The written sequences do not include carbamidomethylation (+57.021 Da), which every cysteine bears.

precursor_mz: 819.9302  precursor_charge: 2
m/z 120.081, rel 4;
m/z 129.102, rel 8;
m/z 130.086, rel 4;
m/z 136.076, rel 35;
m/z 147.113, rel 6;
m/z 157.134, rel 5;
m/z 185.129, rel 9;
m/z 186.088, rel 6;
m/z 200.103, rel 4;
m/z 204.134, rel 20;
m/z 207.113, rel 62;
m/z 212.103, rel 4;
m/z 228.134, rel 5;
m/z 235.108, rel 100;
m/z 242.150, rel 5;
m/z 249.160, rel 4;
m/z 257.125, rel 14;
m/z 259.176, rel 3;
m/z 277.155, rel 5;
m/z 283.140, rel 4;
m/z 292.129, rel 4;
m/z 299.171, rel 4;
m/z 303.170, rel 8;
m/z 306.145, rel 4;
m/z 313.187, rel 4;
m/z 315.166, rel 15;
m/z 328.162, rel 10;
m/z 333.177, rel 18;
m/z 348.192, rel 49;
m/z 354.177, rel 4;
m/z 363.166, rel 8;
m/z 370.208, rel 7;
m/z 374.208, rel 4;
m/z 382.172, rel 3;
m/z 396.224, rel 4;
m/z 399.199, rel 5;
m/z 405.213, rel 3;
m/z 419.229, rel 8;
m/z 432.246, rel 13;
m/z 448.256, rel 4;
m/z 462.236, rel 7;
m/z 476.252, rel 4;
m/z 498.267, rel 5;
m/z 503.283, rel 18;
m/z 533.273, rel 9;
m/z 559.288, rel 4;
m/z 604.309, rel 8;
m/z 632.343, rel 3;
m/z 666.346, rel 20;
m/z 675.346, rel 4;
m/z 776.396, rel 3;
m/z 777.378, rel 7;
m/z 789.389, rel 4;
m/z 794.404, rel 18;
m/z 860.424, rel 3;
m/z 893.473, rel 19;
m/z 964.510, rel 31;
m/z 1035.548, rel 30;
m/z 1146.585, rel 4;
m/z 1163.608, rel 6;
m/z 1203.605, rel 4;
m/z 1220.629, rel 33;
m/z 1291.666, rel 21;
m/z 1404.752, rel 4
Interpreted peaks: y1-H2O at 129.102, y1-NH3 at 130.086, imm Y at 136.076, y1 at 147.113, int LA-CO at 157.134, int LA at 185.129, int GQ at 186.088, int QA at 200.103, y2 at 204.134, a2 at 207.113, int VQ at 228.134, b2 at 235.108, int LAG at 242.150, int YL-CO at 249.160, int AGQ at 257.125, int YL at 277.155, int QY at 292.129, int AVQ at 299.171, y3-H2O at 315.166, int AGQA at 328.162, y3 at 333.177, b3 at 348.192, int QYA at 363.166, int LAGQ at 370.208, int YLAG at 405.213, b4 at 419.229, y4 at 432.246, a5 at 448.256, int AVQY at 462.236, b5 at 476.252, y5 at 503.283, b6 at 604.309, y6 at 666.346, b7 at 675.346, y7-H2O at 776.396, y7-NH3 at 777.378, y7 at 794.404, y8 at 893.473, y9 at 964.510, y10 at 1035.548, y11-NH3 at 1146.585, y11 at 1163.608, y12-NH3 at 1203.605, y12 at 1220.629, y13 at 1291.666, y14 at 1404.752
Proposed peptide: AYLAGQAAVQYAVEGK 0.99
Calculated monoisotopic mass: 1637.8413 Da
Bond coverage: 14 of 15
Protein match: Pyrophosphate--fructose 6-phosphate 1-phosphotransferase (pfp, A3DCA6)
Location: 317-332
Neutral mass: 1637.846 Da
Cleavage: one end was not made by the enzyme

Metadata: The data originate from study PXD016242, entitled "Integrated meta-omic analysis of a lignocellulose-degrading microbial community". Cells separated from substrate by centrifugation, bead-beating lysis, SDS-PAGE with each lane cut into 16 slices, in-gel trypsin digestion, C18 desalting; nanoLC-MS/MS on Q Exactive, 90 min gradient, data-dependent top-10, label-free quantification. Sample details: organism: SEM1b microbial consortium (Ruminiclostridium thermocellum, Coprothermobacter proteolyticus, Methanothermobacter thermautotrophicus and others); material: cells from culture; medium: spruce cellulose medium; time: 38 h. Enzyme used for proteolysis: trypsin. Which instrument and fragmentation? Q Exactive and HCD.